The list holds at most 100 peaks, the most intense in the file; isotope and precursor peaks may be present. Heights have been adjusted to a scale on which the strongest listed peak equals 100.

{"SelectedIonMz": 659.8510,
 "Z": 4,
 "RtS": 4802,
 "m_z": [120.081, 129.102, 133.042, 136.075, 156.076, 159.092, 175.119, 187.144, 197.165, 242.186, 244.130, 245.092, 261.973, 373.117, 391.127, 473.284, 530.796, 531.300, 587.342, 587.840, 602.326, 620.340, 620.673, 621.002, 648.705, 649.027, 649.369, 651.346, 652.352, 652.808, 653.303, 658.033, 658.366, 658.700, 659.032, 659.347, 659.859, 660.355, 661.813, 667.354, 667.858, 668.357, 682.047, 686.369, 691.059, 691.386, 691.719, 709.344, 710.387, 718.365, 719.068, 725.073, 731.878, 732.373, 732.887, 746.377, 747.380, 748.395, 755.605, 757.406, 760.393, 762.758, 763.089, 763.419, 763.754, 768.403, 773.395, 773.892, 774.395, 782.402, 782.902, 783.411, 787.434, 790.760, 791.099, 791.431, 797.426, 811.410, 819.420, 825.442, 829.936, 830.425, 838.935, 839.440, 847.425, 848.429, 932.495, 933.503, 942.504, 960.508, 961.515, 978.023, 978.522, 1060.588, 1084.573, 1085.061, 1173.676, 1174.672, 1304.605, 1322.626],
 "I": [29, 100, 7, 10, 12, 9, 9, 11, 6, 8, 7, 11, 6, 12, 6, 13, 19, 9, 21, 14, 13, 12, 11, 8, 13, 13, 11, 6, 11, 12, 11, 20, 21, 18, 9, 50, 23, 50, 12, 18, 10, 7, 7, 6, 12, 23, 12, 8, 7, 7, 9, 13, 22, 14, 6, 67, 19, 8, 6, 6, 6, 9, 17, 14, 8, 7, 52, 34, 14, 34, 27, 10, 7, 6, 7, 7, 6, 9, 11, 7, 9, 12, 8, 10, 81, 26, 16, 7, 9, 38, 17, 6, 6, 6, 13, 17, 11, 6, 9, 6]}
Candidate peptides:
#1 KIPQSHIQQIC[Carbamidomethyl]ETILTSGENLAR | near certain, 99%
Theoretical neutral mass: 2635.3752 Da
Precursor mass error: -0.1 ppm
Matched intensity: 46%
Organism: Homo sapiens
Measured neutral mass: 2635.375 Da
Stretches of unproven order: K1-I2, P3-H6, I7-Q9, S17-G18, N20-A22
Annotated peaks: 133.042 -> imm(C(cam)), 175.119 -> y1, 242.186 -> b2, 373.117 -> internal-C[Carbamidomethyl]ET-H2O, 391.127 -> internal-C[Carbamidomethyl]ET, 473.284 -> y4, 530.796 -> b9^2, 531.300 -> b9^2 isotope, 587.342 -> b10^2, 587.840 -> b10^2 isotope, 602.326 -> y5, 652.352 -> y12^2, 667.354 -> b11^2, 667.858 -> b11^2 isotope, 668.357 -> b11^2 2nd isotope, 691.386 -> b6, 731.878 -> b12^2, 746.377 -> y7, 747.380 -> y7 isotope, 773.395 -> b13-H2O^2, 773.892 -> b13-H2O^2 isotope, 774.395 -> b13-H2O^2 2nd isotope, 782.402 -> b13^2, 782.902 -> b13^2 isotope, 783.411 -> b13^2 2nd isotope, 829.936 -> b14-H2O^2, 830.425 -> b14-NH3^2, 838.935 -> b14^2, 839.440 -> b14^2 isotope, 847.425 -> y8, 848.429 -> y8 isotope, 942.504 -> y9-H2O, 960.508 -> y9, 961.515 -> y9 isotope, 1060.588 -> b9, 1173.676 -> b10, 1174.672 -> b10 isotope

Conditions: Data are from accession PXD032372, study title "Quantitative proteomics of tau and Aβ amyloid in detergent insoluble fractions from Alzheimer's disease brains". organism=Homo sapiens. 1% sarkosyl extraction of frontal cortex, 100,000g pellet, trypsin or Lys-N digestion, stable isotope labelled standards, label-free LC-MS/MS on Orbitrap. Conditions of this sample: material: frontal cortex; clinical group: Alzheimer's disease. The protease here was Lys-N. Which instrument and fragmentation? Orbitrap Eclipse and HCD.